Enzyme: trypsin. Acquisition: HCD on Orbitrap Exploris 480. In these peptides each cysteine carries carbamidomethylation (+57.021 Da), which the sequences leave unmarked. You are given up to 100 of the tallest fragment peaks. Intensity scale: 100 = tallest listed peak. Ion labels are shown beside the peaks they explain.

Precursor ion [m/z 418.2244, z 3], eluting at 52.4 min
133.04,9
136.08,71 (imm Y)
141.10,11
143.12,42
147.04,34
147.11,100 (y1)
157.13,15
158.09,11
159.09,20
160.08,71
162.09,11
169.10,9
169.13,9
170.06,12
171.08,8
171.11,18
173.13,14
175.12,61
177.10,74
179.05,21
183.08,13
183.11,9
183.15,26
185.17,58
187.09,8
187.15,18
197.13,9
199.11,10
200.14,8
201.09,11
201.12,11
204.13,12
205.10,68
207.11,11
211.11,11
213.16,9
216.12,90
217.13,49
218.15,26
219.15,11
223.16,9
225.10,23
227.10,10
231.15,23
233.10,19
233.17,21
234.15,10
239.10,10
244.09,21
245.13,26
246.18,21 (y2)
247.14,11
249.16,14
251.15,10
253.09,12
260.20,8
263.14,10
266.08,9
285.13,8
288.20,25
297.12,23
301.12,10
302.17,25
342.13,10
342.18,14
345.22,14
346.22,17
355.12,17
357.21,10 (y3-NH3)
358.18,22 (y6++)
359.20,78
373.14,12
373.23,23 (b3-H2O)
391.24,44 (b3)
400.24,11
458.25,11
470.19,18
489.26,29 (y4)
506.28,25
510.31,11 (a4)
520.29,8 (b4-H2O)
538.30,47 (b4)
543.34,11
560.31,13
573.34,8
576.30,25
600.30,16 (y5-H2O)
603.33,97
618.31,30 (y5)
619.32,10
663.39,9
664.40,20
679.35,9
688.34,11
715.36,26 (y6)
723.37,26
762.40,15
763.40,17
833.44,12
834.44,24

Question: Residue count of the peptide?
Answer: Peptide length = 10 residues.

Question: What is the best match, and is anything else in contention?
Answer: KYVFPEDQVK
Estimated probability: 99%